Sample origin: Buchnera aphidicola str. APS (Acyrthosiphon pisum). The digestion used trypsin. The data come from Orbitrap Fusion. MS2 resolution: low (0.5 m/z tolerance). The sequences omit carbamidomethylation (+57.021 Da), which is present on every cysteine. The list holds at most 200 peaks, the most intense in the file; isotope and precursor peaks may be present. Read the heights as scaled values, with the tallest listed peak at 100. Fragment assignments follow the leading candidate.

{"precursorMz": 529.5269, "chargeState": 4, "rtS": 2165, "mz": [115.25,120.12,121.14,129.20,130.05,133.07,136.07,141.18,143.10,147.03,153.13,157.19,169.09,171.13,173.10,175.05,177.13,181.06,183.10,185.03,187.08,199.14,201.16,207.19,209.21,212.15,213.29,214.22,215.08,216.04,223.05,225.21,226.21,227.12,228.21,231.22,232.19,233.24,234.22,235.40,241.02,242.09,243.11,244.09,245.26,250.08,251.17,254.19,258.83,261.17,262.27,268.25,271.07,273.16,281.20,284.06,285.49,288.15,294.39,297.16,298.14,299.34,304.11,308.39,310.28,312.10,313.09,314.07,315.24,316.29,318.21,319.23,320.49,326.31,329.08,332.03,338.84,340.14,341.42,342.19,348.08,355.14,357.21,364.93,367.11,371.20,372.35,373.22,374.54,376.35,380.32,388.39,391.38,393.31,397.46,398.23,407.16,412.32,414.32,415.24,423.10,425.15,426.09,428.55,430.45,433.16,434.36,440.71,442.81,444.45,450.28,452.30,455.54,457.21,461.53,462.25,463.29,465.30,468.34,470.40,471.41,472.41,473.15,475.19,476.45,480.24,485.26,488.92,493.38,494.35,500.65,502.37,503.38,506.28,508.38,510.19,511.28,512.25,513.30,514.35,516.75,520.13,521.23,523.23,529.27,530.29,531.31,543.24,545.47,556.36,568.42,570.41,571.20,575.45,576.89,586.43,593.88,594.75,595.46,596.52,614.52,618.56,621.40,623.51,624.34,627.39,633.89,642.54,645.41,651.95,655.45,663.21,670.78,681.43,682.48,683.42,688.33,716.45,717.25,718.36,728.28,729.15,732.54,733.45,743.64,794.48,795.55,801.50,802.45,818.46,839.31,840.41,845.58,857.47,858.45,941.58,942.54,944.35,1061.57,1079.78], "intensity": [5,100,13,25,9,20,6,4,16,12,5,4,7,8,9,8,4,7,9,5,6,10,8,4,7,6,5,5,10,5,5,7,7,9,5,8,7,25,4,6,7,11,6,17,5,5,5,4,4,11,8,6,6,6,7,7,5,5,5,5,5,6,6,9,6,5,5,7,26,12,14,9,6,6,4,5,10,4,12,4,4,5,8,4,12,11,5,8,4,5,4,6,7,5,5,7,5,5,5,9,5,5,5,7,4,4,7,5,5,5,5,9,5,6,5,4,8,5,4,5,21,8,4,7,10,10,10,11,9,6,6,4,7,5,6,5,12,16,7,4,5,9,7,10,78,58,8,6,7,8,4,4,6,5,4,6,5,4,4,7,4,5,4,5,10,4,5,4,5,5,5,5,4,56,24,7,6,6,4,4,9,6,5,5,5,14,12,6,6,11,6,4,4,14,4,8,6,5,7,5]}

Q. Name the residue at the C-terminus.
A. Lysine, i.e. K.

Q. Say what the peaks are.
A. 147.03 -> y1, 315.24 -> y3, 452.30 -> y4, 523.23 -> y5, 624.34 -> y6, 681.43 -> y7, 341.42 -> y7 2+, 794.48 -> y8, 941.58 -> y9, 471.41 -> y9 2+, 244.09 -> b2, 357.21 -> b3, 485.26 -> b4, 857.47 -> b7, 1061.57 -> b9, 201.16 -> y2-NH3, 120.12 -> immonium F, 682.48 -> y7 13C, 858.45 -> b7 13C, 942.54 -> y9 13C

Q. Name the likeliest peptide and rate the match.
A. DQLKENEFGLFLGTAHPAK (very high, 99%)

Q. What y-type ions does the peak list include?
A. y1, y3, y4, y5, y6, y7, y8 and y9.

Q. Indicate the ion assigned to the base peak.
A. mz=120.12; ion=immonium F; description=the immonium ion of phenylalanine